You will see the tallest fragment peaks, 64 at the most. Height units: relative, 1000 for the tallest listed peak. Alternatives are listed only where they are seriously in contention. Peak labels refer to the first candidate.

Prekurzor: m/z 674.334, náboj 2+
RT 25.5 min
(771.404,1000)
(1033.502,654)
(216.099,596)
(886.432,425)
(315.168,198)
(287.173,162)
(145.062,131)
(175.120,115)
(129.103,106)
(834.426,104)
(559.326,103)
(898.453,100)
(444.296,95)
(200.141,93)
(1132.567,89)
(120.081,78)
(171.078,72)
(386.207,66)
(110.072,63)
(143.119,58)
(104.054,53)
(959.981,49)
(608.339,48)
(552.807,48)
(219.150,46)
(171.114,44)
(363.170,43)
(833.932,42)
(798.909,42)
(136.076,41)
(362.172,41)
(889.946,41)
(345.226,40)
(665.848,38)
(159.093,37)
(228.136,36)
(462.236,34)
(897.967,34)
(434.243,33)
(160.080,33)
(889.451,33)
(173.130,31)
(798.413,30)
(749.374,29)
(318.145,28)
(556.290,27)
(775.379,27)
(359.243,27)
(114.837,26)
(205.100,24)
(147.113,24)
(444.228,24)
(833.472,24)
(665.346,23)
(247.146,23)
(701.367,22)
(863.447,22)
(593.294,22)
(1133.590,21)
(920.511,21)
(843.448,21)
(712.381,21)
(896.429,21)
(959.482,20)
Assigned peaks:
  175.120 y1+ +R
  345.226 y3+ +AV
  444.296 y4+ +V
  559.326 y5+ +D
  771.404 y7+ +PD
  386.207 y7++
  886.432 y8+ +D
  1033.502 y9+ +F
  1132.567 y10+ +V
  145.062 b2+ +SG
  216.099 b3+ +A
  315.168 b4+ +V
  462.236 b5+ +F
  444.228 b5-H2O+
  287.173 a4+
  434.243 a5+
  143.119 internal AV-CO
  171.114 internal AV
  219.150 internal VF-CO
  228.136 internal GAV
  247.146 internal VF
  362.172 internal VFD
  120.081 immonium F
Putative peptide: SGAVFDPDDVAVR [secure]
Modified residues: none
Formula: C58H90N16O21
Calculated mass: 1346.6466 Da
Source protein: Arginine biosynthesis bifunctional protein ArgJ (argJ, A0A4P6HY75)
Location: 325-337
Precursor neutral mass: 1346.653 Da
Order taken from the database: S1-G2, P7-D8, A11-V12

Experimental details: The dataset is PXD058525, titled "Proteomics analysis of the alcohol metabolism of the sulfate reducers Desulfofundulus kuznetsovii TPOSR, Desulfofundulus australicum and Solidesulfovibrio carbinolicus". Recorded for this sample: material: cells; genotype: wild type; treatment: electron donor: ethanol; dose: 20 mM; medium: sulfate basal medium with cobalt and vitamin B12; time: mid-exponential phase. Protease for the digest: trypsin. Spectra were acquired by HCD fragmentation; the instrument was Orbitrap Exploris 480.